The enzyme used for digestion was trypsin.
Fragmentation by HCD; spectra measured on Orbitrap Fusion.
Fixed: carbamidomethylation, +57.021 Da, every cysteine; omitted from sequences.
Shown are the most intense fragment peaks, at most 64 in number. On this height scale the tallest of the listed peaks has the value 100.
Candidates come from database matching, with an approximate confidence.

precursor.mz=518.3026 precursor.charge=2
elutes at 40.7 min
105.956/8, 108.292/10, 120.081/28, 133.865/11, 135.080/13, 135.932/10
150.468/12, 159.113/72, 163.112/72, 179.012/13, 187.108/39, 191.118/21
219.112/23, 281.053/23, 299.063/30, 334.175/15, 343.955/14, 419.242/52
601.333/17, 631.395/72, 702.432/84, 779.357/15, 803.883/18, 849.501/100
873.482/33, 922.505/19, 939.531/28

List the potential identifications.
* SVFAIVPFR (99%)

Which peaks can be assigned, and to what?
419.242 [y3+] | 631.395 [y5+] | 702.432 [y6+] | 849.501 [y7+] | 187.108 [b2+] | 334.175 [b3+] | 159.113 [a2+] | 191.118 [internal FA-CO] | 219.112 [internal FA] | 120.081 [Imm-F]

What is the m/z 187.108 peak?
You are looking at b2+ at m/z 187.108, which corresponds to the first 2 residues (SV), charge 1+.

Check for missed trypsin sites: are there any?
No, none.

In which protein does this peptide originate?
Enterobactin exporter EntS (FEAC_10580, A0A0D8FV06), residues 16 to 24.

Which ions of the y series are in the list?
y3, y5, y6 and y7.